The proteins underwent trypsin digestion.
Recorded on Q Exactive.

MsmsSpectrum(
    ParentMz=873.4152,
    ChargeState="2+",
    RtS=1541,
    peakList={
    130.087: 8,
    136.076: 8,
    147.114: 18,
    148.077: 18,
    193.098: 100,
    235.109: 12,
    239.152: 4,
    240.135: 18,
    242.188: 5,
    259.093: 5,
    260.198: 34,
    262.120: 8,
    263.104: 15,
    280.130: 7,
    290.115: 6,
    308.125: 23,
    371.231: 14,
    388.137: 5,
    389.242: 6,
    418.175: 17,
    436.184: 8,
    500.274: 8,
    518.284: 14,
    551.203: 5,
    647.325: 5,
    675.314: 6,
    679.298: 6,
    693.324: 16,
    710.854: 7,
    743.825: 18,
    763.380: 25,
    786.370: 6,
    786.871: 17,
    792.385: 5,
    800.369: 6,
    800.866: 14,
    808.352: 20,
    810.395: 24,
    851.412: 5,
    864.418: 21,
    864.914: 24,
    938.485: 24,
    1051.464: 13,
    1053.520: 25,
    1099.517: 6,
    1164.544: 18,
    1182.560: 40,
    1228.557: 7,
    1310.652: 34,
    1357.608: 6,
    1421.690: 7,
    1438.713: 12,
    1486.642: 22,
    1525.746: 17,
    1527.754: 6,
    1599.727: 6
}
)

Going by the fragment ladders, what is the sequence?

In neutral form, the 2+ precursor at m/z 873.4152 has a mass of 1744.816 Da.

In the y series, reading runs from the C-terminus and begins at water plus a proton (19.018):
y1 147.114: +128.096 = K
y2 260.198: +113.084 = L/I
y3 389.242: +129.044 = E
y4 518.284: +129.042 = E
y5 647.325: +129.041 = E
y6 810.395: +163.070 = Y
y7 938.485: +128.090 = K
y8 1053.520: +115.035 = D
y9 1182.560: +129.040 = E
y10 1310.652: +128.092 = K
y11 1438.713: +128.061 = Q
y12 1525.746: +87.033 = S
What remains between the final y ion and the whole peptide (MH+)? 220.08 = Y with the terminal +57.02

Reading from the N-terminal end, the b series starts at a proton (1.007):
b2 308.125: +307.118 = a gap that fits C(+57.02) + F (order open)
b3 436.184: +128.059 = Q
b5 693.324: +257.140 = a gap that fits E + K, or R + T (order open)
b6 808.352: +115.028 = D
b8 1099.517: +291.165 = a gap that fits K + Y (order open)
b9 1228.557: +129.040 = E
b10 1357.608: +129.051 = E
b11 1486.642: +129.034 = E
b12 1599.727: +113.085 = L/I
The last b ion falls 128.09 short of MH+ minus water, which corresponds to K

Match: [+57.0215]-YSQKEDKYEEEIK, calculated mass 1744.816 Da. The steps do not tell L from I, so the letters chosen there are not shown by the ladders.

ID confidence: 90%
Interpreted peaks:
  193.098 a1
  1182.560 y9
  1310.652 y10
  260.198 y2
  1053.520 y8
  763.380 y12²⁺
  810.395 y6
  864.914 precursor-NH3²⁺
  938.485 y7
  308.125 b2
  1486.642 b11
  864.418 precursor-H2O²⁺
  808.352 b6
  743.825 b11²⁺
  1164.544 y9-H2O
  147.114 y1
  418.175 b3-H2O
  1525.746 y12
  693.324 b5
  518.284 y4
  371.231 y3-H2O
  1438.713 y11
  436.184 b3
  500.274 y4-H2O
  130.087 y1-NH3
  136.076 Y immonium
  1421.690 y11-NH3
  280.130 a2
  710.854 y11-H2O²⁺
  1228.557 b9
  675.314 b5-H2O
  679.298 b10²⁺
  800.369 b12²⁺
  1599.727 b12
  389.242 y3
  1099.517 b8
  1357.608 b10
  290.115 b2-H2O
  792.385 y6-H2O
  647.325 y5
  242.188 y2-H2O
  388.137 int(EEE)
  551.203 int(YEEE)
  259.093 int(EE)